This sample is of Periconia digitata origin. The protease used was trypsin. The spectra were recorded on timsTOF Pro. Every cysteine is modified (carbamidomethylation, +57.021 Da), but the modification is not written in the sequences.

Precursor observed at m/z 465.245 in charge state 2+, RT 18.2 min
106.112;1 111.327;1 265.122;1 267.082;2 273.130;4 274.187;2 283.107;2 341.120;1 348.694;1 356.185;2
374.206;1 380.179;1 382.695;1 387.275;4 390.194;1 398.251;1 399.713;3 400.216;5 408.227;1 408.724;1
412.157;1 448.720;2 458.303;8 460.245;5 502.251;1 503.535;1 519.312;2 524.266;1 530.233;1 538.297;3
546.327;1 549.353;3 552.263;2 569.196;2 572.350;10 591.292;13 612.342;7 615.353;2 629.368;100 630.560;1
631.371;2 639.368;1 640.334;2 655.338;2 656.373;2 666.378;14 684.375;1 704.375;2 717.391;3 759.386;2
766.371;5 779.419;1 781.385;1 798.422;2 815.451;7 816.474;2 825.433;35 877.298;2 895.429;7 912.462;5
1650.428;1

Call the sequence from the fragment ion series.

Precursor m/z 465.245 at 2+ works out to 928.475 Da neutral mass.

Reading the y ions from the C-terminus, with water plus a proton (19.018) as the start:
y2 274.187: +255.169 = a mass that would fit R + V
y3 387.275: +113.088 = L/I
y4 458.303: +71.028 = A
y5 572.350: +114.047 = N
y6 629.368: +57.018 = G
y7 815.451: +186.083 = W
The whole peptide (MH+) lies 114.03 above the last y ion, matching N

Sequence with mass gaps: NWGNAL{255.169}. Leu and Ile weigh the same, so both are written L.

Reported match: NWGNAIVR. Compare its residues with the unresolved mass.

- VR: calculated 255.170, observed 255.169
Calculated mass 928.488 Da; observed 928.475 Da.

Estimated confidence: near certain, 99%
Fragment ions: 273.130 a2, 274.187 y2, 341.120 b3-NH3, 387.275 y3, 399.713 y7-NH3^2, 408.227 y7^2, 458.303 y4, 572.350 y5, 612.342 y6-NH3, 629.368 y6, 798.422 y7-NH3, 815.451 y7